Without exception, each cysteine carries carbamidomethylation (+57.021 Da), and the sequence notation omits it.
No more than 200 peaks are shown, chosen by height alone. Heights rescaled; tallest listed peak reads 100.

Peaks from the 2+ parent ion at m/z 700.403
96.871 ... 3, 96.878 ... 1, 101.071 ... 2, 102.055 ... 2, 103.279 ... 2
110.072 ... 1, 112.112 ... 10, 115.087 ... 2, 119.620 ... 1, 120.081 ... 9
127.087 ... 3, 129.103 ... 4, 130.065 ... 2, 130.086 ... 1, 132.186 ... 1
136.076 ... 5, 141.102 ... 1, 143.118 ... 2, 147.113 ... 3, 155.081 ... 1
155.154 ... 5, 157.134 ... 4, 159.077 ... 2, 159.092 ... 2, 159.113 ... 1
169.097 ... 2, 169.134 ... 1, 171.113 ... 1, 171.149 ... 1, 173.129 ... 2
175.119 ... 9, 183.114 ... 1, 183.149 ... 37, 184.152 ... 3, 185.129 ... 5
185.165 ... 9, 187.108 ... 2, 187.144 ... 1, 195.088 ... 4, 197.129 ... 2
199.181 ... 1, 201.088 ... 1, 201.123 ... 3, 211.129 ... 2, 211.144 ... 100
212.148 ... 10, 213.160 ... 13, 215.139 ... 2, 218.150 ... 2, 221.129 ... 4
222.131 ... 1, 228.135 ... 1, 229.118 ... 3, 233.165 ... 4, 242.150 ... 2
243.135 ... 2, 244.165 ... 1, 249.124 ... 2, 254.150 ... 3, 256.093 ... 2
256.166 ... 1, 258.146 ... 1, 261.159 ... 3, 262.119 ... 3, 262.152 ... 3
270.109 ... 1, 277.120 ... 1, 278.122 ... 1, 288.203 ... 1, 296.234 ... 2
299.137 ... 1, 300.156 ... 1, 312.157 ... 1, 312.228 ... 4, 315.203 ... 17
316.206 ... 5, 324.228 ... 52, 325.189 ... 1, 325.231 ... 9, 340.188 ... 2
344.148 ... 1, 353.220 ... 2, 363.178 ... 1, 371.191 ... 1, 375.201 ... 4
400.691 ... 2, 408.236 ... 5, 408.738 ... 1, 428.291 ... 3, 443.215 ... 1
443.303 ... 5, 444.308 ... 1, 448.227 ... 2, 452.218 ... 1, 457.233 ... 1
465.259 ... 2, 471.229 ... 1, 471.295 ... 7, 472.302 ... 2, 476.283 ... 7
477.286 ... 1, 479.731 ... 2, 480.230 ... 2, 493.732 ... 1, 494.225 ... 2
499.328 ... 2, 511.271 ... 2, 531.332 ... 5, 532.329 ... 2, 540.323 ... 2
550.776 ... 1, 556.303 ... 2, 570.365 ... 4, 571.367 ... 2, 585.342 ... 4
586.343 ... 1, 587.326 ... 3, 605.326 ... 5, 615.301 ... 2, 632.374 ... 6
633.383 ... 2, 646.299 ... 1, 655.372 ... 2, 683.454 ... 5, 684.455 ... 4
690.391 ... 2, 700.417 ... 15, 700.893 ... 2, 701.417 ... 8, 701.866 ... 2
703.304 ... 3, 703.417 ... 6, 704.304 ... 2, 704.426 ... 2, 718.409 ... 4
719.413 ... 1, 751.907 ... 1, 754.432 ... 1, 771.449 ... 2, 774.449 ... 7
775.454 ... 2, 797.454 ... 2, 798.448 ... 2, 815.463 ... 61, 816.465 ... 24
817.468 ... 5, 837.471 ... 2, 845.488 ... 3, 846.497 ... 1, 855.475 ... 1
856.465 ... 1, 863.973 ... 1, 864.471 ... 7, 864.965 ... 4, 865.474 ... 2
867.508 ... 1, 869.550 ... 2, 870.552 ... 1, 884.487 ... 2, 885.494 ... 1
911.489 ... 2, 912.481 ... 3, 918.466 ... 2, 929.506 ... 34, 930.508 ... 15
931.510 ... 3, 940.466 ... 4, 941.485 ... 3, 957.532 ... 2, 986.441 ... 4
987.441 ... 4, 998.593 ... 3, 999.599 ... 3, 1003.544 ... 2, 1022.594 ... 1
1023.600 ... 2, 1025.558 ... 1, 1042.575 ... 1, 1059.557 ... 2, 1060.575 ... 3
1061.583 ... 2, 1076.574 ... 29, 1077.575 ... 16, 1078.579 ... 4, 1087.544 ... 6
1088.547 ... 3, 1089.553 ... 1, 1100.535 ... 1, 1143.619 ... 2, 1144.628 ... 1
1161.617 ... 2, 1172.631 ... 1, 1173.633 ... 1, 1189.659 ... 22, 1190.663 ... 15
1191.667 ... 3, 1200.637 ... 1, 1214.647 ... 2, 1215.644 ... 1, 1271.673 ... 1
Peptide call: [Delta:H(2)C(2)]-IALFNPIETISR [probable, 90%]
Modified residues: an acetaldehyde adduct on the N-terminus
Share of listed intensity explained: 61%
Bonds covered: 9 of 11
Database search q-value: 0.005
Observed mass: 1398.791 Da
Order not shown by the fragments: I1-A2, T9-I10
Ions assigned:
102.06  imm(E)
112.11  a1
120.08  imm(F)
157.13  internal AL-CO
173.13  internal IS-CO
175.12  y1
183.11  internal IS-H2O
183.15  a2
184.15  a2 iso1
185.13  internal AL
187.14  internal TI-CO
197.13  internal TI-H2O
201.12  internal IS
211.14  b2
212.15  b2 iso1
215.14  internal TI
233.17  internal LF-CO
243.14  internal IE
261.16  internal LF
262.12  internal FN
262.15  y2
296.23  a3
324.23  b3
325.19  internal NPI
325.23  b3 iso1
340.19  internal PIE
375.20  internal LFN
408.24  y7++
408.74  y7++ iso1
443.30  a4
444.31  a4 iso1
465.26  y8++
471.30  b4
472.30  b4 iso1
476.28  y4
477.29  y4 iso1
585.34  b5
586.34  b5 iso1
605.33  y5
718.41  y6
719.41  y6 iso1
797.45  y7-H2O
815.46  y7
816.47  y7 iso1
817.47  y7 iso2
911.49  y8-H2O
912.48  y8-NH3
929.51  y8
930.51  y8 iso1
931.51  y8 iso2
1059.56  y9-NH3
1076.57  y9
1077.58  y9 iso1
1078.58  y9 iso2
1172.63  y10-NH3
1173.63  y10-NH3 iso1
1189.66  y10
1190.66  y10 iso1
1191.67  y10 iso2

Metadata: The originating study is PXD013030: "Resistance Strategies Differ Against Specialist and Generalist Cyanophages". The sample: organism: Synechococcus; treatment: cyanophage infection. The sample was digested using trypsin. These are HCD spectra acquired on Q Exactive.